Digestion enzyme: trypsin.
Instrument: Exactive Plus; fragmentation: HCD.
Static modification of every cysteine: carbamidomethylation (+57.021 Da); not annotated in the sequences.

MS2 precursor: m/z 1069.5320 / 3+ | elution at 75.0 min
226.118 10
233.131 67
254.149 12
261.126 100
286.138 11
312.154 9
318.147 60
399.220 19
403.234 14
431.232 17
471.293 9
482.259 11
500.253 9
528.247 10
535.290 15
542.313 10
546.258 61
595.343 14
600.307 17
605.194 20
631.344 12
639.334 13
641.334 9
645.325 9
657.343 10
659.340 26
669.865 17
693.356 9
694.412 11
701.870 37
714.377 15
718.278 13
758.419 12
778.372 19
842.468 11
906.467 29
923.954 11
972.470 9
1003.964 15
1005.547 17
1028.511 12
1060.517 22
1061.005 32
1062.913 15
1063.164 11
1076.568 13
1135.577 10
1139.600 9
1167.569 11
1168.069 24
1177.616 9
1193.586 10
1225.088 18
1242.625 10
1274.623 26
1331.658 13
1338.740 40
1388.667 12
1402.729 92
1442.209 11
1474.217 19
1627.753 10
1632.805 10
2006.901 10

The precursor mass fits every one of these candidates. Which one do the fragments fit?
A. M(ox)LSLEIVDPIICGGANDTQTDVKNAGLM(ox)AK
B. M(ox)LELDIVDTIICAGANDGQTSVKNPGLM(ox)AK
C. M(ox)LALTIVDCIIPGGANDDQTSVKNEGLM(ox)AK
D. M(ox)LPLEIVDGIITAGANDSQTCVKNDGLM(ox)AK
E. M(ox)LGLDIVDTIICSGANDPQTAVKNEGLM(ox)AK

Option E, M(ox)LGLDIVDTIICSGANDPQTAVKNEGLM(ox)AK. b and y ions matched to peaks: 2 for A, 2 for B, 8 for C, 3 for D and 22 for E.

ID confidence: 99%
Identified fragments:
226.118  PQ internal
233.131  a2
254.149  b3-CH4SO
261.126  b2
286.138  GLD internal
318.147  b3
399.220  LGLD internal
403.234  a4
431.232  b4
471.293  y5-CH4SO
482.259  b5-CH4SO
528.247  b5-H2O
535.290  y5
546.258  b5
595.343  b6-CH4SO
631.344  a6
641.334  b6-H2O
659.340  b6
693.356  y13-NH3++
694.412  b7-CH4SO
701.870  y13++
714.377  y7-CH4SO
758.419  b7
778.372  y7
842.468  y8-CH4SO
906.467  y8
923.954  y18++
1003.964  y19++
1005.547  y9
1028.511  y20-CH4SO++
1060.517  y20++
1076.568  y10
1135.577  y22-CH4SO++
1167.569  y22++
1168.069  y22++ 13C
1177.616  y11
1225.088  y23++
1242.625  y24-CH4SO++
1274.623  y24++
1338.740  y13-CH4SO
1388.667  y26++
1402.729  y13
2006.901  y19